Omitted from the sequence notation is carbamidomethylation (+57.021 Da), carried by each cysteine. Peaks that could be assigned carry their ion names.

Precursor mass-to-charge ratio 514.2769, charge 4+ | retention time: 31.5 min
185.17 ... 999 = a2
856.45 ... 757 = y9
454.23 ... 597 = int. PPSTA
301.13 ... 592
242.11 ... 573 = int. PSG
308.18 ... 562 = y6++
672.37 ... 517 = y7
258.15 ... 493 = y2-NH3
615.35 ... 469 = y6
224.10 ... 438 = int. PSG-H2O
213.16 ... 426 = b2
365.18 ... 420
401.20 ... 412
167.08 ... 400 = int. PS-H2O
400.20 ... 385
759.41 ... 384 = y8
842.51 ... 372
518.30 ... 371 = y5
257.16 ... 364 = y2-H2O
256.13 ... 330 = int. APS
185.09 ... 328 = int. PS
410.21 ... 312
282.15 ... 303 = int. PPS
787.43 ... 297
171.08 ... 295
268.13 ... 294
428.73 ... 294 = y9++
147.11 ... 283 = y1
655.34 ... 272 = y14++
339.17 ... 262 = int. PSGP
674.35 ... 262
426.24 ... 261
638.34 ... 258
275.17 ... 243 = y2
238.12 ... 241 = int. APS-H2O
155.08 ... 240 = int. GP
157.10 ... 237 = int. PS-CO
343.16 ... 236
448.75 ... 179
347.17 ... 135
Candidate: LVSTATTAPPSTAPSGPGSVQK - 90%
Molecular formula: C88H148N24O32; Precursor error: +4.5 ppm; Share of listed intensity explained: 69%; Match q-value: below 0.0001; Source protein: Transcription initiation factor TFIID subunit 6 (TAF6, P49848); Residues: 584-605; Taxon: Homo sapiens; Order not shown by the fragments: L1-V2, S3-A8, P9-A13, G18-V20

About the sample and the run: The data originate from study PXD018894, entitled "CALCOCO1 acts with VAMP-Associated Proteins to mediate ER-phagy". The material is from Homo sapiens. Conditions of this sample: strain: Flp-In T-REx HEK293; material: cell lysate; genotype: stable expression of EGFP-CALCOCO1; treatment: bait: EGFP-CALCOCO1; extract: GFP immunoprecipitate. The protease used was trypsin. MS2 spectra: HCD, acquired on Q Exactive.